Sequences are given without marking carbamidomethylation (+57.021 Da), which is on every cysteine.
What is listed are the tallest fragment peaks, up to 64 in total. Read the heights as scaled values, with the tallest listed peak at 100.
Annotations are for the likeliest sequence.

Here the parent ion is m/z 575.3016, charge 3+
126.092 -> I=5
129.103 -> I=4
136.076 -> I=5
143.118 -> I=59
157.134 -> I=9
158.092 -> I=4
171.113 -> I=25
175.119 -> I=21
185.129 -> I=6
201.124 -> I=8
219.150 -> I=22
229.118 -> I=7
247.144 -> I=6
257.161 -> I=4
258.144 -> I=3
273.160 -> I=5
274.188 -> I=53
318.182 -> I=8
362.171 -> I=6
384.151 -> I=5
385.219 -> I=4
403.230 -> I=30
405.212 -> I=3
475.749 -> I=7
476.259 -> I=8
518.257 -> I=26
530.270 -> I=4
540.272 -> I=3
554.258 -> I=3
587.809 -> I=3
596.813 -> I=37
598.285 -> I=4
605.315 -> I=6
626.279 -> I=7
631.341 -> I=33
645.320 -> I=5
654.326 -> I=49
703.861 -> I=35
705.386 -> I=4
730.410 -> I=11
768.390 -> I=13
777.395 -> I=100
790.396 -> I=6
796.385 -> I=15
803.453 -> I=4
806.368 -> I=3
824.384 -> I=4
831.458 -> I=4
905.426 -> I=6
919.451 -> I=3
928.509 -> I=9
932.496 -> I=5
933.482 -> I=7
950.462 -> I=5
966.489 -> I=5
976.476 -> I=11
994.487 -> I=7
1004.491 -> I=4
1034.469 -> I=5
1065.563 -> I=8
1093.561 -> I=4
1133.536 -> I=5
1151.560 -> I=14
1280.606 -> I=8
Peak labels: 175.119: y1 +R; 274.188: y2 +V; 403.230: y3 +E; 518.257: y4 +D; 631.341: y5 +I; 730.410: y6 +V; 831.458: y7 +T; 928.509: y8 +P; 654.326: y11++ +D[+21.9819]LE; 703.861: y12++ +V; 777.395: y13++ +F; 171.113: b2 +AV; 318.182: b3 +F; 554.258: b5 +VD[+21.9819]; 796.385: b7 +LE; 994.487: b9 +PT; 1093.561: b10 +V; 158.092: y1-NH3; 257.161: y2-NH3; 385.219: y3-H2O; 645.320: y11-H2O++; 768.390: y13-H2O++; 976.476: b9-H2O; 143.118: a2; 966.489: a9; 1065.563: a10; 201.124: int(TV); 219.150: int(VF-CO); 229.118: int(ID); 247.144: int(VF); 384.151: int(FVD[+21.9819])
Putative IDs:
#1 AVFVDLEPTVIDEVR, carrying a sodium ion in place of a proton (+21.982 Da) at an undetermined site | 90%

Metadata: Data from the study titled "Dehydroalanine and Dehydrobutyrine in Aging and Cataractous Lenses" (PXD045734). The sample analysed here came from Homo sapiens. Experimental condition: material: lens fiber cells; extract: urea-insoluble fraction. Proteins were digested with trypsin. These are HCD spectra acquired on Q Exactive.